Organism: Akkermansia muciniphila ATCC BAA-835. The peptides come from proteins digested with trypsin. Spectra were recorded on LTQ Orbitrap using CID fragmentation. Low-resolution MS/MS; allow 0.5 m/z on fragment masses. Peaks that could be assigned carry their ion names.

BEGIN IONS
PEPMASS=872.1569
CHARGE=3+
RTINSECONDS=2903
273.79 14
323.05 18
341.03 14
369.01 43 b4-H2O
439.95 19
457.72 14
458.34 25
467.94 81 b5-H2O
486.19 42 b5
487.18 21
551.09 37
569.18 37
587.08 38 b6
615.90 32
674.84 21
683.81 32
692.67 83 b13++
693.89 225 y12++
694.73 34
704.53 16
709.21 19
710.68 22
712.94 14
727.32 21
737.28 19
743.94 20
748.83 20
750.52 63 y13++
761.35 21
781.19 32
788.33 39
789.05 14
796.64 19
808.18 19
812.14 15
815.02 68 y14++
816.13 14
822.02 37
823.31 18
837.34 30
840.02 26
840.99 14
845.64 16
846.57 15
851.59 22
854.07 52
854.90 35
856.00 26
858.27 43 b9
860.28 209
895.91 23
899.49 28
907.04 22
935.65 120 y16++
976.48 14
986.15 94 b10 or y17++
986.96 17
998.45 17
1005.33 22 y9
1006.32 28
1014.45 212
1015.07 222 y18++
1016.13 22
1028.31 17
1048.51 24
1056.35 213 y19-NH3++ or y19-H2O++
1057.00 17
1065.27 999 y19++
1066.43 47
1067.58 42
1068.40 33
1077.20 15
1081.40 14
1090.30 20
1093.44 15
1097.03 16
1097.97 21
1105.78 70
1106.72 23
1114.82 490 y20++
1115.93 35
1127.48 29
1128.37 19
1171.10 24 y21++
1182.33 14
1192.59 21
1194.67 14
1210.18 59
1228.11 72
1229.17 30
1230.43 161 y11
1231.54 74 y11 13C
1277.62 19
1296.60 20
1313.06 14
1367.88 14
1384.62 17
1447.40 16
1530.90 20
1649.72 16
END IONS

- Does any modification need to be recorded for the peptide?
  No reportable modification.

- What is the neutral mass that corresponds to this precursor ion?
  2613.449 Da, i.e. (m/z − 1.00728) × 3.

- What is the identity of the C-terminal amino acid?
  Lysine, written K.

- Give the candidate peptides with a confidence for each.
  EGSIVTGTIQEIRPQVVLVDIGYK (0.99)

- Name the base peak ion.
  m/z 1065.27 is due to y19++, that is, the last 19 residues (TGTIQEIRPQVVLVDIGYK), charge 2+.

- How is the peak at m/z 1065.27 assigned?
  That peak, m/z 1065.27, is y19++: the last 19 residues (TGTIQEIRPQVVLVDIGYK), charge 2+.

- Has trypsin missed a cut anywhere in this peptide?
  It has none.

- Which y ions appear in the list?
  y9, y11, y12, y13, y14, y16, y18, y19, y20 and y21.